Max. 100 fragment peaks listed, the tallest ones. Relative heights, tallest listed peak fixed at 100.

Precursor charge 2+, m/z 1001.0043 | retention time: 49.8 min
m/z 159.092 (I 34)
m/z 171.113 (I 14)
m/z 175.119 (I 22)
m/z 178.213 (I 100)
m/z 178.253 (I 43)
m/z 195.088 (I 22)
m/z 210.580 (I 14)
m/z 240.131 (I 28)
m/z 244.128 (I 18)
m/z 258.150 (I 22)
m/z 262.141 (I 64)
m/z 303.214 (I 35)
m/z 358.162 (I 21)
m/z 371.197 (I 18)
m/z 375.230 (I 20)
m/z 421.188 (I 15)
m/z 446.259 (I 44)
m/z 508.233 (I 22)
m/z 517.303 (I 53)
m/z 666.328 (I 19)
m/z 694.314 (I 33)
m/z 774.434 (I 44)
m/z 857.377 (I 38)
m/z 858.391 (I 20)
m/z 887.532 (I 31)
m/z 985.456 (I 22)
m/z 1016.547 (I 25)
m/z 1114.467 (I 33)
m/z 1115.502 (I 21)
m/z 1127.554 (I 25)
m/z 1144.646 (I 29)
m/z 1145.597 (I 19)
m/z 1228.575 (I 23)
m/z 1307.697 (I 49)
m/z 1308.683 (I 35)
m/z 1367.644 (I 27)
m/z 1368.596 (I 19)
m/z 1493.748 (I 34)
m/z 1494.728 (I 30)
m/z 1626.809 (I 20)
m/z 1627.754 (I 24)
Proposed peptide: KESYWYQELGTVAAIDK
ID confidence: leaning
Alternatives: KESYWYQEIGTVAAIDK - doubtful
Labelled peaks (first sequence):
| m/z | ion |
|---|---|
| 262.141 | y2 |
| 517.303 | y5 |
| 1307.697 | y12 |
| 774.434 | y8 |
| 446.259 | y4 |
| 857.377 | b6 |
| 159.092 | immonium W |
| 1493.748 | y13 |
| 1114.467 | b8 |
| 694.314 | b5 |
| 887.532 | y9 |
| 240.131 | b2-H2O |
| 1367.644 | b11-H2O |
| 1016.547 | y10 |
| 985.456 | b7 |
| 508.233 | b4 |
| 1626.809 | b14 |
| 375.230 | y3 |
| 666.328 | a5 |
| 1368.596 | b11-NH3 |
| 244.128 | y2-H2O |
| 171.113 | int. LG |

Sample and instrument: Sample origin: Pyropia haitanensis. Conditions of this sample: material: thalli; treatment: desiccation to 5% relative water content. Cleavage enzyme: trypsin. The peptide ions were fragmented by HCD; the mass spectrometer was Orbitrap Fusion Lumos.